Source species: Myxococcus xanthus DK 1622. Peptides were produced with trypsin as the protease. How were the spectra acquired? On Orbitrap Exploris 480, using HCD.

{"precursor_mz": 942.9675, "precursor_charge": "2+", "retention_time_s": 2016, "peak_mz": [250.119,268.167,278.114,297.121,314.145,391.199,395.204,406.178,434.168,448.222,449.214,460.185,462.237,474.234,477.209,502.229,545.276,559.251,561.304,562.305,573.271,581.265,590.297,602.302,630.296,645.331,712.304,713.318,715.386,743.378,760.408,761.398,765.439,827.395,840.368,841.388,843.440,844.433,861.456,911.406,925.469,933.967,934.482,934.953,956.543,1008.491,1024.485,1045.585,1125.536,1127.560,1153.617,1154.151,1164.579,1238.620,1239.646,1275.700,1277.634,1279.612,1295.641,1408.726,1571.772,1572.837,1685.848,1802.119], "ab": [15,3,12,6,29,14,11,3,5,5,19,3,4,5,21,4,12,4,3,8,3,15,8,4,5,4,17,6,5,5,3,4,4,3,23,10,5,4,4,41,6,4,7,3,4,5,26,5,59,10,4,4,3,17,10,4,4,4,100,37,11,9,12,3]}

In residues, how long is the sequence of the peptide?
Residues: 17.

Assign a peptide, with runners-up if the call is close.
AQNYLGLTLAQMGEYGR, very high, 99%

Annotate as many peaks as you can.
{"y(12)+": 1295.641, "y(10)+": 1125.536, "y(8)+": 911.406, "y(13)+": 1408.726, "b(3)+": 314.145, "y(9)+": 1024.485, "y(7)+": 840.368, "b(4)+": 477.209, "a(4)+": 449.214, "y(6)+": 712.304, "y(11)+": 1238.620, "y(5)+": 581.265, "int(NY-CO)": 250.119, "int(NYL)": 391.199, "int(NY)": 278.114, "y(15)+": 1685.848, "y(14)+": 1571.772, "y(3)+": 395.204, "b(5)+": 590.297, "b(3)-NH3+": 297.121, "b(6)-NH3+": 630.296, "b(8)-H2O+": 843.440, "b(7)-NH3+": 743.378, "int(NYLG)": 448.222, "b(10)+": 1045.585, "y(12)-H2O+": 1277.634, "b(8)+": 861.456, "b(8)-NH3+": 844.433, "precursor-H2O++": 933.967, "b(7)+": 760.408, "b(5)-NH3+": 573.271, "b(4)-NH3+": 460.185}

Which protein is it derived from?
TPR domain protein (MXAN_4627, Q1D3I0), residues 122 to 138.

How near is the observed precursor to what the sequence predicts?
Error in ppm: +0.2 (calculated m/z 942.9673).

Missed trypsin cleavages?
No missed cleavages.

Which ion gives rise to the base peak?
m/z 1295.641 is y(12)+: the last 12 residues (GLTLAQMGEYGR), charge 1+.